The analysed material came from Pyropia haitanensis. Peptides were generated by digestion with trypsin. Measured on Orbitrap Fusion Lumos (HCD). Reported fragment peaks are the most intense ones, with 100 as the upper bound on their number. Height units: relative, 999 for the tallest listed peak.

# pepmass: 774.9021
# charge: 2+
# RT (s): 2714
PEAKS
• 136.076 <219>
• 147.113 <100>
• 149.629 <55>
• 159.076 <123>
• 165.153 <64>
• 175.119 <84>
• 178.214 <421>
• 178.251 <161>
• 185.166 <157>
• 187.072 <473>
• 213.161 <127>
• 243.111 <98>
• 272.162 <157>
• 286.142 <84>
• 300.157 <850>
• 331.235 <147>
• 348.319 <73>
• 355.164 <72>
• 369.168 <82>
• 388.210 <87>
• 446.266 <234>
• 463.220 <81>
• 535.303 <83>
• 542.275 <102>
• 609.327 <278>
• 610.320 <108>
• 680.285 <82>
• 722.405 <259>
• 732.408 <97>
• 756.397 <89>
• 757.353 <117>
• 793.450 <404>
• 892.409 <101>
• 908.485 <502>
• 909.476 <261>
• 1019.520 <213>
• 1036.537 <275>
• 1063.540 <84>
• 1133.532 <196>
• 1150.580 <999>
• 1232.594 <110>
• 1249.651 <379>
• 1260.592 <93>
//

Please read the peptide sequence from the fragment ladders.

In neutral form, the 2+ precursor at m/z 774.9021 has a mass of 1547.790 Da.

Series: y; read from: C-terminus; start: water plus a proton (19.018):
y1 147.113: +128.095 = K
y3 331.235: +184.122 = a gap (could be A + L/I, in either order)
y4 446.266: +115.031 = D
y5 609.327: +163.061 = Y
y6 722.405: +113.078 = L/I
y7 793.450: +71.045 = A
y8 908.485: +115.035 = D
y9 1036.537: +128.052 = Q
y10 1150.580: +114.043 = N
y11 1249.651: +99.071 = V
End of the y ladder to MH+: 299.15 = a gap (could be L/I + W, in either order)

b ladder (N-terminus first), start = proton (1.007):
b? 187.072: +186.065 = a gap (could be W, or A + D, or E + G, in either order)
b? 300.157: +113.085 = L/I

What the steps support is [186.065 Da]LVNQDALYD[184.122 Da]K; they leave the rest open. Any L could be I.

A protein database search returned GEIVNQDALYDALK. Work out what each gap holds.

186.065: GE, 186.064 by calculation
184.122: AL, 184.121 by calculation
Peptide mass: 1547.783 Da (calculated).

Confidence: confident, 99%
Peak annotations: 136.076 imm. Y, 147.113 y1, 159.076 a2, 185.166 internal IV-CO, 187.072 b2, 213.161 internal IV, 243.111 internal NQ, 272.162 a3, 300.157 b3, 331.235 y3, 446.266 y4, 463.220 internal DALY, 609.327 y5, 722.405 y6, 793.450 y7, 908.485 y8, 1036.537 y9, 1150.580 y10, 1249.651 y11